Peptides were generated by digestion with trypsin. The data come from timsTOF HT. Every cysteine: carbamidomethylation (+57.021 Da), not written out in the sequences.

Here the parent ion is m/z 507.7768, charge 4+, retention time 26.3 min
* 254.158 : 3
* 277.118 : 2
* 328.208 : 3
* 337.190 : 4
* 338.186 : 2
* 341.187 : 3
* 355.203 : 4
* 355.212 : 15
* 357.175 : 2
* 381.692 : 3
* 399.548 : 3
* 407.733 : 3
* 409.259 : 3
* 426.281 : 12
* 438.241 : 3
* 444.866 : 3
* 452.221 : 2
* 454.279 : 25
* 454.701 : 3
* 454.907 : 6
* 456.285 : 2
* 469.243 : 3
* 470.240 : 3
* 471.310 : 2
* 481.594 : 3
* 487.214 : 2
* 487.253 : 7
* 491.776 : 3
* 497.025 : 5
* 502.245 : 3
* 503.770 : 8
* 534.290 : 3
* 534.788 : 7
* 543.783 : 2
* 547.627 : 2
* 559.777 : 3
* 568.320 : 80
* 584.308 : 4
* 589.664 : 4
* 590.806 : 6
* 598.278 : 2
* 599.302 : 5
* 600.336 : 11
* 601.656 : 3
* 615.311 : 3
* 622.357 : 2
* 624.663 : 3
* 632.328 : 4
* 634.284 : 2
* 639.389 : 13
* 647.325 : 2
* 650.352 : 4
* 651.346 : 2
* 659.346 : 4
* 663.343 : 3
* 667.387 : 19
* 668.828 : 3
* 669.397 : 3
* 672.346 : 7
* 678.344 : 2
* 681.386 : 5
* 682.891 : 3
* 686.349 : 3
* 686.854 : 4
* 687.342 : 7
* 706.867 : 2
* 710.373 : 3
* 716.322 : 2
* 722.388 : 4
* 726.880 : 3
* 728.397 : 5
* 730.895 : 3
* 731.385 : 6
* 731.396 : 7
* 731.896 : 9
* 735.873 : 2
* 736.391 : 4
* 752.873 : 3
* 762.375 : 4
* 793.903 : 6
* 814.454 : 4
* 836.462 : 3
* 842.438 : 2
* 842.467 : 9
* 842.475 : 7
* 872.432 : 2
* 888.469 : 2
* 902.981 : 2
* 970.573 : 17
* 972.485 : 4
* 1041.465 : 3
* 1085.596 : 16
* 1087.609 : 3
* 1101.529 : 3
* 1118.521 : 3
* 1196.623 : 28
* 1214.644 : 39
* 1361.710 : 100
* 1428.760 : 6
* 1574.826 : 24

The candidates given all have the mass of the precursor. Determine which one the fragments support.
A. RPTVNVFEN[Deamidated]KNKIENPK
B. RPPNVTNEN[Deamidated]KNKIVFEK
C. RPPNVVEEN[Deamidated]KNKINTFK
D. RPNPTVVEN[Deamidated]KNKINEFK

Answer: A

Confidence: almost certain
Interpreted peaks: 254.158 [b2], 277.118 [internal-FE], 338.186 [b3-NH3], 341.187 [y3-NH3], 355.212 [b3], 357.175 [internal-IEN], 407.733 [b7++], 426.281 [a4], 454.279 [b4], 469.243 [y4-H2O], 487.214 [internal-EN[Deamidated]KN], 487.253 [y4], 534.290 [y9-H2O++], 534.788 [y9-NH3++], 568.320 [b5], 599.302 [y10-NH3++], 600.336 [y5], 624.663 [y16+++], 650.352 [b6-NH3], 667.387 [b6], 672.346 [y11-H2O++], 722.388 [y12-NH3++], 730.895 [y12++], 814.454 [b7], 842.475 [y7], 970.573 [y8], 1085.596 [y9], 1196.623 [y10-H2O], 1214.644 [y10], 1361.710 [y11], 1428.760 [b12], 1574.826 [y13]